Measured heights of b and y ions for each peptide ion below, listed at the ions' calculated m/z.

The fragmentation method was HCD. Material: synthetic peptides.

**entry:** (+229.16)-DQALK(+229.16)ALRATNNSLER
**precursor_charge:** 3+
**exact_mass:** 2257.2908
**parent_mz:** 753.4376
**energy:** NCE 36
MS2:
175.119   999 [y1+]
304.162   50 [y2+]
345.197   350 [b1+]
417.246   30 [y3+]
473.256   100 [b2+]
504.278   60 [y4+]
507.821   110 [b5++]
543.340   80 [b6++]
544.293   60 [b3+]
599.882   60 [b7++]
618.321   30 [y5+]
622.839   50 [y11++]
677.932   90 [b8++]
732.363   40 [y6+]
820.996   40 [b11++]
833.411   40 [y7+]
878.018   70 [b12++]
893.528   40 [y14++]
904.448   110 [y8+]
921.534   120 [b13++]
957.558   260 [y15++]
978.076   90 [b14++]
1042.597   519 [b15++]
//

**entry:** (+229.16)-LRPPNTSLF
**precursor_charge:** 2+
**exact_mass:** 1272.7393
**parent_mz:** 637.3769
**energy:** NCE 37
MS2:
166.086   280 [y1+]
279.170   200 [y2+]
343.254   509 [b1+]
404.256   150 [b5++]
454.779   190 [b6++]
498.295   999 [b7++]
499.355   260 [b2+]
554.837   440 [b8++]
693.461   30 [b4+]
775.398   529 [y7+]
807.504   120 [b5+]
908.552   110 [b6+]
931.500   160 [y8+]
995.584   410 [b7+]
1108.668   90 [b8+]
//

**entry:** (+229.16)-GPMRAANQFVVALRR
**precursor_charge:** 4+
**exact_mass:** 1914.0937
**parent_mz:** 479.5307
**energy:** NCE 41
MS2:
166.114   10 [y2++]
175.119   829 [y1+]
222.656   20 [y3++]
258.174   40 [y4++]
287.192   280 [b1+]
307.708   110 [y5++]
331.220   40 [y2+]
336.197   120 [b4++]
357.243   70 [y6++]
371.715   30 [b5++]
384.244   20 [b2+]
407.234   100 [b6++]
430.777   70 [y7++]
444.304   60 [y3+]
464.255   509 [b7++]
494.806   60 [y8++]
515.341   110 [y4+]
528.285   999 [b8++]
543.644   30 [y14+++]
551.828   110 [y9++]
581.001   70 [b14+++]
587.346   320 [y10++]
601.819   380 [b9++]
614.410   180 [y5+]
622.865   130 [y11++]
651.353   130 [b10++]
700.887   40 [b11++]
713.478   70 [y6+]
736.406   20 [b12++]
927.503   20 [b7+]
1055.562   20 [b8+]
//

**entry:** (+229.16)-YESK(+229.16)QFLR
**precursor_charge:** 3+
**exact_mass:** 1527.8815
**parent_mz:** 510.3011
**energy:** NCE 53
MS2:
175.119   999 [y1+]
288.203   90 [y2+]
393.234   320 [b1+]
435.271   70 [y3+]
460.798   30 [y5++]
483.787   170 [b4++]
522.276   280 [b2+]
547.816   50 [b5++]
563.330   40 [y4+]
609.308   110 [b3+]
//

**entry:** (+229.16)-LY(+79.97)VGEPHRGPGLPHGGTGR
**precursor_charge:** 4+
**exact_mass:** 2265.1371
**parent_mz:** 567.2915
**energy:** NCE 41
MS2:
175.119   90 [y1+]
232.140   20 [y2+]
292.649   390 [y6++]
333.188   20 [y3+]
341.175   120 [y7++]
343.254   120 [b1+]
390.210   120 [y4+]
421.215   10 [b8+++]
440.222   30 [b9+++]
447.231   999 [y5+]
465.917   40 [y14+++]
491.580   80 [b11+++]
503.265   10 [y11++]
529.274   20 [b12+++]
553.268   20 [b7++]
581.315   10 [y12++]
584.290   350 [y6+]
586.284   150 [b2+]
631.318   70 [b8++]
649.845   20 [y13++]
659.829   60 [b9++]
681.343   160 [y7+]
685.352   70 [b3+]
698.371   90 [y14++]
708.355   10 [b10++]
736.866   240 [b11++]
742.374   110 [b4+]
793.408   140 [b12++]
794.427   60 [y8+]
840.938   10 [y17++]
871.416   180 [b5+]
1005.522   20 [y11+]
//

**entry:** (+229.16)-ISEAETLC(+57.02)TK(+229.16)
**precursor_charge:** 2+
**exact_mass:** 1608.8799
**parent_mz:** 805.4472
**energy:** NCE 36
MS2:
343.254   999 [b1+]
376.276   619 [y1+]
430.286   330 [b2+]
477.323   470 [y2+]
559.329   659 [b3+]
630.366   330 [b4+]
637.354   819 [y3+]
750.438   410 [y4+]
759.409   719 [b5+]
851.486   589 [y5+]
860.456   559 [b6+]
973.540   340 [b7+]
980.528   340 [y6+]
1051.566   440 [y7+]
1133.571   220 [b8+]
1180.608   170 [y8+]
1234.619   100 [b9+]
1267.640   879 [y9+]
//

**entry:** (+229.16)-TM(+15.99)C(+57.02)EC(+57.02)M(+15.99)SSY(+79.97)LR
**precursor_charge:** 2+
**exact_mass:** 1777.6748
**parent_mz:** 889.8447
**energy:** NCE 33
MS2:
175.119   959 [y1+]
288.203   140 [y2+]
331.218   629 [b1+]
478.253   170 [b2+]
531.233   100 [y3+]
618.265   220 [y4+]
638.284   120 [b3+]
705.297   290 [y5+]
767.327   999 [b4+]
852.332   90 [y6+]
927.357   160 [b5+]
1012.363   110 [y7+]
1074.393   70 [b6+]
1141.405   60 [y8+]
1161.425   60 [b7+]
1301.436   50 [y9+]
1604.570   100 [b10+]
//

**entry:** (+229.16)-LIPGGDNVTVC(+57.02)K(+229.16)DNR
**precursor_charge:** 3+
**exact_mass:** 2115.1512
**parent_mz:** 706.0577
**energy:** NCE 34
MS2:
175.119   130 [y1+]
289.162   999 [y2+]
343.254   869 [b1+]
381.227   10 [y4++]
404.189   20 [y3+]
456.338   889 [b2+]
461.242   20 [y5++]
510.777   30 [y6++]
561.300   50 [y7++]
610.413   20 [b4+]
610.835   20 [y8++]
667.434   20 [b5+]
667.856   250 [y9++]
753.880   30 [y11++]
761.447   20 [y4+]
782.461   160 [b6+]
830.917   430 [y13++]
887.459   70 [y14++]
896.504   90 [b7+]
914.506   120 [b13++]
921.477   50 [y5+]
971.527   30 [b14++]
995.572   20 [b8+]
1020.546   30 [y6+]
1096.620   10 [b9+]
1121.594   60 [y7+]
//

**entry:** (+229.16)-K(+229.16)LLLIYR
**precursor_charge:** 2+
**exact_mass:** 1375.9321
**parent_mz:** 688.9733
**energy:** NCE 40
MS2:
175.119   909 [y1+]
338.182   90 [y2+]
451.266   110 [y3+]
463.844   999 [b4++]
520.386   300 [b5++]
564.350   80 [y4+]
587.428   280 [b1+]
601.917   110 [b6++]
677.434   90 [y5+]
700.512   240 [b2+]
790.519   110 [y6+]
813.596   350 [b3+]
926.680   370 [b4+]
1039.764   200 [b5+]
//

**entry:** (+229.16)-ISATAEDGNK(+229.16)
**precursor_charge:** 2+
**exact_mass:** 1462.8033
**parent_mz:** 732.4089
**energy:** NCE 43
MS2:
343.254   759 [b1+]
376.276   460 [y1+]
430.286   709 [b2+]
490.319   120 [y2+]
501.323   380 [b3+]
547.340   999 [y3+]
602.371   400 [b4+]
662.367   220 [y4+]
673.408   180 [b5+]
791.410   130 [y5+]
802.451   150 [b6+]
862.447   120 [y6+]
917.478   290 [b7+]
963.494   90 [y7+]
974.499   30 [b8+]
1034.532   60 [y8+]
1088.542   40 [b9+]
1121.564   170 [y9+]
//

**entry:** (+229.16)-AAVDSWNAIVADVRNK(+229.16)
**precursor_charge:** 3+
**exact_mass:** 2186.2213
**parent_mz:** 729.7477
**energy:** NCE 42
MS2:
301.207   589 [b1+]
323.714   40 [y3++]
372.244   629 [b2+]
373.248   809 [y4++]
376.276   260 [y1+]
430.761   20 [y5++]
471.313   300 [b3+]
490.319   370 [y2+]
515.814   20 [y7++]
572.356   50 [y8++]
586.340   999 [b4+]
607.875   20 [y9++]
646.420   40 [y3+]
664.896   20 [y10++]
673.372   789 [b5+]
745.488   719 [y4+]
801.452   40 [y12++]
859.451   210 [b6+]
931.552   70 [y6+]
973.494   300 [b7+]
1030.621   140 [y7+]
1044.531   200 [b8+]
1143.705   90 [y8+]
1157.615   50 [b9+]
1214.742   80 [y9+]
1256.684   20 [b10+]
1328.785   90 [y10+]
1442.748   20 [b12+]
1514.864   20 [y11+]
1601.896   20 [y12+]
1716.923   20 [y13+]
//

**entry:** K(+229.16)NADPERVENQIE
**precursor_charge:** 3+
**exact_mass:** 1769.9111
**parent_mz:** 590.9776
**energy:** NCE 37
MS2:
148.060   300 [y1+]
236.658   60 [b2++]
261.145   140 [y2+]
272.176   40 [b3++]
329.690   50 [b4++]
472.308   470 [b2+]
520.788   50 [b7++]
543.345   170 [b3+]
570.322   110 [b8++]
634.843   260 [b9++]
658.372   999 [b4+]
691.865   480 [b10++]
755.894   759 [b11++]
884.468   30 [b6+]
1113.553   60 [y9+]
//

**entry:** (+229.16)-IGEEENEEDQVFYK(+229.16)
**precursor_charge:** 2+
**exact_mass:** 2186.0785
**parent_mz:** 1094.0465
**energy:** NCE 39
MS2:
343.254   549 [b1+]
376.276   999 [y1+]
400.276   270 [b2+]
529.318   579 [b3+]
539.339   799 [y2+]
658.361   450 [b4+]
686.407   849 [y3+]
785.476   260 [y4+]
787.404   360 [b5+]
901.446   280 [b6+]
913.534   280 [y5+]
1028.561   80 [y6+]
1030.489   220 [b7+]
1157.604   60 [y7+]
1159.532   100 [b8+]
1274.559   340 [b9+]
1400.690   20 [y9+]
1402.617   150 [b10+]
1501.686   50 [b11+]
//